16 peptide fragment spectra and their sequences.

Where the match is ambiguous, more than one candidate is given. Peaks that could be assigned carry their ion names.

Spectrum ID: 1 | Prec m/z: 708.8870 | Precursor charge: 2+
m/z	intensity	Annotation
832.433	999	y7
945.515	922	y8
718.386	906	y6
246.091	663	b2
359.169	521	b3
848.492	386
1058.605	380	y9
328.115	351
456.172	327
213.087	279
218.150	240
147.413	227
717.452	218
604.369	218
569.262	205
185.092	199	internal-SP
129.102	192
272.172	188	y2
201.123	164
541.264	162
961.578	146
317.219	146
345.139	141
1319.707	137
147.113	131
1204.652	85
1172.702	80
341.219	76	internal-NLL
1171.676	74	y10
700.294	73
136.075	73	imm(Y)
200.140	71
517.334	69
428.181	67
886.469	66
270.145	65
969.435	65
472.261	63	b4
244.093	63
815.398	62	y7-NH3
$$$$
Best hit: MNLLLNPYVSPR 0.99

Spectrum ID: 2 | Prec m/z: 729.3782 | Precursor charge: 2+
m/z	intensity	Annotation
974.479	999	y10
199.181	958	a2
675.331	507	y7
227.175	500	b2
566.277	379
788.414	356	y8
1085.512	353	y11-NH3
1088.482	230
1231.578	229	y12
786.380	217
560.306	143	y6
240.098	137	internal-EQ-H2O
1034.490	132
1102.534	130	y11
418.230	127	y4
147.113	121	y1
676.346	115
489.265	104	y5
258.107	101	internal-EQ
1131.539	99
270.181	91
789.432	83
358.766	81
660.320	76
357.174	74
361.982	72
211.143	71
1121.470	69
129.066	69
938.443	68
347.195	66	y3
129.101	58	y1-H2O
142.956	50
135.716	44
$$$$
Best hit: LLEQGEIDAAAAEK 0.99

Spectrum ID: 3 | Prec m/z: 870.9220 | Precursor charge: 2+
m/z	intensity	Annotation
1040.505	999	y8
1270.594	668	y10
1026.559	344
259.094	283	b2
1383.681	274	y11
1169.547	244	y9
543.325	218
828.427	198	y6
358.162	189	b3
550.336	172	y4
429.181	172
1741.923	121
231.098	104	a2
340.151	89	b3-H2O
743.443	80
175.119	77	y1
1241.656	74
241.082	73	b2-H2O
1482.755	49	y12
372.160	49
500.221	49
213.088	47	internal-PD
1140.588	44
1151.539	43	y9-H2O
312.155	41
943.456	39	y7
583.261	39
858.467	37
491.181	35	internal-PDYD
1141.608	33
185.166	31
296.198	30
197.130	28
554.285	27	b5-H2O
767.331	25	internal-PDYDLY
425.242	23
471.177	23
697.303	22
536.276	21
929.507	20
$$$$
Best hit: EEVITEPDYDLYVR 0.99

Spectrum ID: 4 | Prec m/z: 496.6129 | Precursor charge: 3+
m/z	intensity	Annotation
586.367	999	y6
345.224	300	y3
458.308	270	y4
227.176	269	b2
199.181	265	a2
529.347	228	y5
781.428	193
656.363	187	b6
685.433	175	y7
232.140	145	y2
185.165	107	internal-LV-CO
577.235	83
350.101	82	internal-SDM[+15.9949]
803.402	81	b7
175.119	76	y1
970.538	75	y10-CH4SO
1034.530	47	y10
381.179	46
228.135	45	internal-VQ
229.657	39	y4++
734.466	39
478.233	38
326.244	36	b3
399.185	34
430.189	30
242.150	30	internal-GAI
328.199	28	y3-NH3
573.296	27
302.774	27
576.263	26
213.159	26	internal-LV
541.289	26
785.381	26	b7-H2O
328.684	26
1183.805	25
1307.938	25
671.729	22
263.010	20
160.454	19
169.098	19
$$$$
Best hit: LLVQSDM[+15.9949]VGAIIGR 0.99

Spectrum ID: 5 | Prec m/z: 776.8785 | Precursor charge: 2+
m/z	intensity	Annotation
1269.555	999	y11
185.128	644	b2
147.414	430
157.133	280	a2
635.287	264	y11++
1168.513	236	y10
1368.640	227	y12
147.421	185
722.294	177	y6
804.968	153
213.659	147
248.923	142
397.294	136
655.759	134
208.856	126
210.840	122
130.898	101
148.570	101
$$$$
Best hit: ALVTGNFKDESDEK 0.90

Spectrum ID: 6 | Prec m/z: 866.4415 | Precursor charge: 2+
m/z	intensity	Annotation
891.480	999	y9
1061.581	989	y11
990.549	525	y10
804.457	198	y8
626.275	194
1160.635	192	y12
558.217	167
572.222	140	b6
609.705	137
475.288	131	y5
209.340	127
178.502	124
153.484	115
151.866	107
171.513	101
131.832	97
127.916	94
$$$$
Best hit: IGGDDNVAVSSELSGAIK 0.90

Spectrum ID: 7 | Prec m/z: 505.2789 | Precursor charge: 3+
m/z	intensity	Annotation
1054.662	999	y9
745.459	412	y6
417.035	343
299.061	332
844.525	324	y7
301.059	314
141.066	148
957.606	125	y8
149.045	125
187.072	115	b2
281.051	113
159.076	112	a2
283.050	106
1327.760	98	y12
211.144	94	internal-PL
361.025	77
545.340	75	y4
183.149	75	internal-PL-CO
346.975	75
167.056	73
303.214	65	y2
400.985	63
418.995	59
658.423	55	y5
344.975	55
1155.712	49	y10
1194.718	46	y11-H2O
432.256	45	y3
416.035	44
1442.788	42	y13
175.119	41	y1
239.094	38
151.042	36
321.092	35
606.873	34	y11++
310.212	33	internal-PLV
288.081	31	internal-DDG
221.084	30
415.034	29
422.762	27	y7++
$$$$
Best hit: ADDGTPLVSLLEKR 0.99

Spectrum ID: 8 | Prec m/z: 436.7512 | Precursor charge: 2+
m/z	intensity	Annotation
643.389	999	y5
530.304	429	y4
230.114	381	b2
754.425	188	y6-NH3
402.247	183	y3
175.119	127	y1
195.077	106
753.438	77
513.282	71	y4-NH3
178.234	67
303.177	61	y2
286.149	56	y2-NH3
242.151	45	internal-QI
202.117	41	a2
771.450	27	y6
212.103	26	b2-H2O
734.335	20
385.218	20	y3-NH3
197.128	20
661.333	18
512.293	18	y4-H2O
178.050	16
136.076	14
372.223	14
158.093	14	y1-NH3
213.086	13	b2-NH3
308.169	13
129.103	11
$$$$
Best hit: TQIQVQR 0.99

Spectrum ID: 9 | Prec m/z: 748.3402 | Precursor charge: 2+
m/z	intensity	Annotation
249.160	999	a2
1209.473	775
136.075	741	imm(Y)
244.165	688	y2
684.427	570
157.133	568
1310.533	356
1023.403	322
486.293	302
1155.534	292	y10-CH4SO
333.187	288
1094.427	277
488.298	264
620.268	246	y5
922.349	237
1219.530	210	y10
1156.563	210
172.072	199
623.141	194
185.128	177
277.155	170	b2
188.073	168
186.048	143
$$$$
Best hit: YLNDEQIM[+15.9949]NDPK 0.90

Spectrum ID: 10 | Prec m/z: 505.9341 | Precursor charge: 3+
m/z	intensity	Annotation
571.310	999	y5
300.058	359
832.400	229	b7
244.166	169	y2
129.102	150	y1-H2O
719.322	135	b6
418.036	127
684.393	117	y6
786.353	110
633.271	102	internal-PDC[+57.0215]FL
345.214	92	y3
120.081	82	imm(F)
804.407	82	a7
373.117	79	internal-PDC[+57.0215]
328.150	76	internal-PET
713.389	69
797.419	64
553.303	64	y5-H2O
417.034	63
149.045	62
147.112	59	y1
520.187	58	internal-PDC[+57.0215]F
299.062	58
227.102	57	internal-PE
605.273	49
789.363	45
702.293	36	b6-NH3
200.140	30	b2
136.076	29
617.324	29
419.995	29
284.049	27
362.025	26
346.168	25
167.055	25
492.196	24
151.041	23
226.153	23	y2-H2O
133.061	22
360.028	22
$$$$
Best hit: AKPDC[+57.0215]FLIPETPK 0.99

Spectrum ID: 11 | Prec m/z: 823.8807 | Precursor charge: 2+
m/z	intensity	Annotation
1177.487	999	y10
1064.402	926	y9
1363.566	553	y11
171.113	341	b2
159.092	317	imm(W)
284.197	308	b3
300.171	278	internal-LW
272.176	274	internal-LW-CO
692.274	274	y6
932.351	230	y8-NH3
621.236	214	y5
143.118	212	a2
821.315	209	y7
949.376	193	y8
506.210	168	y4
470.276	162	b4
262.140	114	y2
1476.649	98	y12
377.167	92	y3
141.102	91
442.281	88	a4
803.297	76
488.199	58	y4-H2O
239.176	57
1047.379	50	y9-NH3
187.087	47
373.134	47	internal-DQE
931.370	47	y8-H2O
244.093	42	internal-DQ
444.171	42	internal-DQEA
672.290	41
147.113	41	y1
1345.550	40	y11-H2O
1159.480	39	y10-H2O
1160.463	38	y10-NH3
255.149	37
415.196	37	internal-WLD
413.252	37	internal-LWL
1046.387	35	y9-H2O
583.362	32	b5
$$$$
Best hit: AVLWLDQEADEDDK 0.99

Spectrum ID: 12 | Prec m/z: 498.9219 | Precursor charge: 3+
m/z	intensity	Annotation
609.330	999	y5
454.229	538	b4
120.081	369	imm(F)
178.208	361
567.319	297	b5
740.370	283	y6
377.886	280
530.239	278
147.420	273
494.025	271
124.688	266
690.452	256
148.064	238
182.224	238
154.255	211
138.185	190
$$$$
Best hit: LPNEISTMVDTFK 0.90

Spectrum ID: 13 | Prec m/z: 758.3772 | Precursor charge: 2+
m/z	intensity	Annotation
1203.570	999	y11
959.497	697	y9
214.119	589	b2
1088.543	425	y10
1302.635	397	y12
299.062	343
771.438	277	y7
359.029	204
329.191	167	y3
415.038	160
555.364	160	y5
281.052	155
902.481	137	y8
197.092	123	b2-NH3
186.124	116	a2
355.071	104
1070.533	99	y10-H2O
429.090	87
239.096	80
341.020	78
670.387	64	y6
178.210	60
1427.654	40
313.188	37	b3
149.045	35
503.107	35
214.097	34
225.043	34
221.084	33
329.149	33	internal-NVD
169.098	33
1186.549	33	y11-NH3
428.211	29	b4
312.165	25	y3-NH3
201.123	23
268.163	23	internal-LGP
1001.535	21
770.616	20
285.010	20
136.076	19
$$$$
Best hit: VNVDEGMTDLLGPR 0.99

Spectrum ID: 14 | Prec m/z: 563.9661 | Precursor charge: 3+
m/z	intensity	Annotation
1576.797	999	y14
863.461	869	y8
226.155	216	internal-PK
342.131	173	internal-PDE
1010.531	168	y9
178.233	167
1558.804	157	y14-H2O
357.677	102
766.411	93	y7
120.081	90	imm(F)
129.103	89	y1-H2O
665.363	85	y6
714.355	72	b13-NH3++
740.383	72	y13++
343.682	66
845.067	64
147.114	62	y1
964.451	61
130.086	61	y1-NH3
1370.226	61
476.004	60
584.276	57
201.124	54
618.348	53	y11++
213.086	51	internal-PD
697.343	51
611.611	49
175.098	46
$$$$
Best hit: IPDEPKFPTGNTFVK 0.99

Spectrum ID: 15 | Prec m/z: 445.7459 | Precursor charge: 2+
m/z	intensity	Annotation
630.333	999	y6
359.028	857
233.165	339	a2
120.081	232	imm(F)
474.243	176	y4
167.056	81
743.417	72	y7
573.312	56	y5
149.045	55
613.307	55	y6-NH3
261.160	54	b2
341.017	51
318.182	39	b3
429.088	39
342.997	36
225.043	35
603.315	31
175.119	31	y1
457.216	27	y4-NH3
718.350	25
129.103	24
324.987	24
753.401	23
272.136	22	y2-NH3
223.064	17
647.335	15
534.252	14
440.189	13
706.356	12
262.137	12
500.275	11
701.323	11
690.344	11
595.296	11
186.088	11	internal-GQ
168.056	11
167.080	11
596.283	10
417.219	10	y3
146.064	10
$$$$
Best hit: FIGVGQNR 0.99

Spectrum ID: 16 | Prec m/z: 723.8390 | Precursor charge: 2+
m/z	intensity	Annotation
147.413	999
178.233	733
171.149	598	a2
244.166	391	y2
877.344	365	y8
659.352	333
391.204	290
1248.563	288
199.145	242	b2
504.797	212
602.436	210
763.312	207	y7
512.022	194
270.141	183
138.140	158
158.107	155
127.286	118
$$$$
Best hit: VVSNGINSDSDDPK 0.90

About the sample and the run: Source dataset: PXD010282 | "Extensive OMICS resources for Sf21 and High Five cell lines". Species in the dataset: Spodoptera frugiperda and Trichoplusia ni. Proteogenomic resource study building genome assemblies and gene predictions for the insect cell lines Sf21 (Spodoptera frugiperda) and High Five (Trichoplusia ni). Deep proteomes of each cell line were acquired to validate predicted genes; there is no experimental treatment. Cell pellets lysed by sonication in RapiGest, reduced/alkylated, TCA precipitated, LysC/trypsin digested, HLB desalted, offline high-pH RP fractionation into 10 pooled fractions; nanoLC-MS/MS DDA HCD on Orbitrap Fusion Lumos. Proteins were proteolysed with trypsin. Fragment m/z values are singly charged equivalents where a charge could be assigned, and as recorded otherwise.